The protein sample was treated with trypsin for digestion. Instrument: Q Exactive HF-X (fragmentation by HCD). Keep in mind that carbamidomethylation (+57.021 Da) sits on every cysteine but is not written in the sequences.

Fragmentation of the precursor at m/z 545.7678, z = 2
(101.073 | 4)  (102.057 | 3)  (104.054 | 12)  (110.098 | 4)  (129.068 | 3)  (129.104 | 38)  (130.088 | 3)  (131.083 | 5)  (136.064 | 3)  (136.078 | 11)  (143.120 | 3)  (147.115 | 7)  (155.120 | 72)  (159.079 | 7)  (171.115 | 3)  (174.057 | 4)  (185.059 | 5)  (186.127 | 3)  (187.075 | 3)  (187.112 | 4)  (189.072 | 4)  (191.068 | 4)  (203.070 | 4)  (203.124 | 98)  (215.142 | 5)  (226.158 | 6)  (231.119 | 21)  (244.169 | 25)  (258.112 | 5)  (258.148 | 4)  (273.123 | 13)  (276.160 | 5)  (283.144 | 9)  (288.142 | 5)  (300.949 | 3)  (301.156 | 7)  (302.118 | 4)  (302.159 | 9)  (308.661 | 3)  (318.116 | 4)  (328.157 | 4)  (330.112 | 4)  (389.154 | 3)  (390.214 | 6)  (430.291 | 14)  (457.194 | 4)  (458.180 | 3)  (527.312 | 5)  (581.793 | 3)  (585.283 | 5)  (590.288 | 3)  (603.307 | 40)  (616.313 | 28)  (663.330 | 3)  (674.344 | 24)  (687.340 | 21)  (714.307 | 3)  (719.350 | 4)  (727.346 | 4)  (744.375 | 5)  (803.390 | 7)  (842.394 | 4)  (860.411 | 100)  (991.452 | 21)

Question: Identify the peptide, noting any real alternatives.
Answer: VMGEAPTEEK
Conf.: 0.99
Alternative assignments: none close

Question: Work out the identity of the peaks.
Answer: 102.06: imm E; 104.05: imm M; 129.10: y1-18; 130.09: y1-17; 147.12: y1; 159.08: int(GE-28); 187.08: int(GE); 189.07: int(MG); 203.12: a2; 231.12: b2; 258.11: int(GEA); 258.15: y2-18; 276.16: y2; 288.14: b3; 302.16: y5^2; 318.12: int(MGE); 328.16: int(PTE); 389.15: int(MGEA); 585.28: b6; 603.31: y5; 674.34: y6; 803.39: y7; 842.39: y8-18; 860.41: y8; 991.45: y9

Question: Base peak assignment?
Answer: The signal at m/z 860.411 is annotated y8: the last 8 residues (GEAPTEEK), charge 1+.

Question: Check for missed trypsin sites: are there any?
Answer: Zero missed sites.

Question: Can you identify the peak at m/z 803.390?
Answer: m/z: 803.390 | Ion: y7 | Description: the last 7 residues (EAPTEEK), charge 1+